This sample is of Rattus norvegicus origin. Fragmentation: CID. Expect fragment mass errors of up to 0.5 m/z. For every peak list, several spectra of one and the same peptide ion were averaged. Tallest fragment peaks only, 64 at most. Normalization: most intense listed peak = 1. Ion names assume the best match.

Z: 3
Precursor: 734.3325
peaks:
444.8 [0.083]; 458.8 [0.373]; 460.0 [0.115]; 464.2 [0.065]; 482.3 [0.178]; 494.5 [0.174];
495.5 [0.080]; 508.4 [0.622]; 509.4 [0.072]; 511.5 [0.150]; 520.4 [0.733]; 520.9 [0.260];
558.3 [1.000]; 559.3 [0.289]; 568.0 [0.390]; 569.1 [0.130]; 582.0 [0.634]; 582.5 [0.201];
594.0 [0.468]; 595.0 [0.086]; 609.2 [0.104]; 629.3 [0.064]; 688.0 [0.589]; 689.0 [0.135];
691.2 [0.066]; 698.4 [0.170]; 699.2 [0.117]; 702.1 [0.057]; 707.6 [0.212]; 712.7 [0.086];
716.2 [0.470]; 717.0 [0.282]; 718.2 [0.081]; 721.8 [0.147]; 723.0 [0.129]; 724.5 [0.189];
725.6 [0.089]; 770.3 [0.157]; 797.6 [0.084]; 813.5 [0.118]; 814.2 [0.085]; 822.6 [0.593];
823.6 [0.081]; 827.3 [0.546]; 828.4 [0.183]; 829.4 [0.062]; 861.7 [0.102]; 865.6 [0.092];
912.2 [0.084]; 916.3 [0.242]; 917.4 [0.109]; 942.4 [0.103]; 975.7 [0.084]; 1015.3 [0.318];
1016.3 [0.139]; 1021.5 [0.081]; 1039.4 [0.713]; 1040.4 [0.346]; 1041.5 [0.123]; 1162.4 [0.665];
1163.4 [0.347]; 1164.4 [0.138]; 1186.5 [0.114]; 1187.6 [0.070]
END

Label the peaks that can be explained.
558.3 [y5] | 770.3 [y7] | 827.3 [y8] | 942.4 [y9] | 1039.4 [y10] | 520.4 [y10^2+] | 1186.5 [y11] | 594.0 [y11^2+] | 865.6 [y16^2+] | 609.2 [b5] | 916.3 [b8] | 1015.3 [b9] | 508.4 [b9^2+] | 1162.4 [b10] | 582.0 [b10^2+] | 688.0 [b12^2+] | 716.2 [b13^2+] | 822.6 [b15^2+] | 458.8 [b8^2+ or b12^3+] | 559.3 [y5 isotope] | 828.4 [y8 isotope] | 917.4 [b8 isotope] | 1016.3 [b9 isotope] | 1040.4 [y10 isotope] | 1163.4 [b10 isotope] | 1187.6 [y11 isotope]

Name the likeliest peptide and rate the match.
{"Q(-17.03)C(+57.02)EAHLGHVFPDGPDPTGQR": 0.99}